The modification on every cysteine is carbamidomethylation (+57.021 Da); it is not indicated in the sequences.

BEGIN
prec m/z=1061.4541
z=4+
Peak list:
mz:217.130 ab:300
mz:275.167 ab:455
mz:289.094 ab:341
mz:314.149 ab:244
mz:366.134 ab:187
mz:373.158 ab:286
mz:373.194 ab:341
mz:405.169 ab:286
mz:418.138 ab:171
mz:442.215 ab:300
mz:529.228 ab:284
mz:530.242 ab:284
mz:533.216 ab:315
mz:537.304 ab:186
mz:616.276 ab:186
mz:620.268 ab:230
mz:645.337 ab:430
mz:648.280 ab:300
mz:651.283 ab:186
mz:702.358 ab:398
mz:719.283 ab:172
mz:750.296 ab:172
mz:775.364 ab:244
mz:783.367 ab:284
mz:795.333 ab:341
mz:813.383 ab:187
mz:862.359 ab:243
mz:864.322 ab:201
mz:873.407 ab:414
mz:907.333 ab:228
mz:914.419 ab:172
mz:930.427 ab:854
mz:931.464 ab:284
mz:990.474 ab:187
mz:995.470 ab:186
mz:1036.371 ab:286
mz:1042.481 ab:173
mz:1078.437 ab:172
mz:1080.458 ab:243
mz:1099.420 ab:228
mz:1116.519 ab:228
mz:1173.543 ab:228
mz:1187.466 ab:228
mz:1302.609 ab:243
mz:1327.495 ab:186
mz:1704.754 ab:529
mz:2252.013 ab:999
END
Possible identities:
  NFQQFFGDDSPFCQEGSPFQSSPFCQGGQGGNGGGQQQK selected as M+1, outside chance, 25%
  N(deam)FQQFFGDDSPFCQEGSPFQSSPFCQGGQGGNGGGQQQK, outside chance, 20%
  NFQQ(deam)FFGDDSPFCQEGSPFQSSPFCQGGQGGNGGGQQQK, outside chance, 5%
Observed mass: 4241.787 Da (M+1 peak)
Fragment assignments (first sequence): 275.167 y2, 418.138 int(CQE), 533.216 int(PFCQ), 645.337 y6, 648.280 b5-17, 702.358 y7, 719.283 int(PFCQEG), 795.333 b6-17, 873.407 y9, 930.427 y10, 1704.754 y17

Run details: The sample was taken from Escherichia coli. The sample: extract: phosphopeptide enrichment. The peptides result from digestion with trypsin. The mass spectrometer was TripleTOF 5600.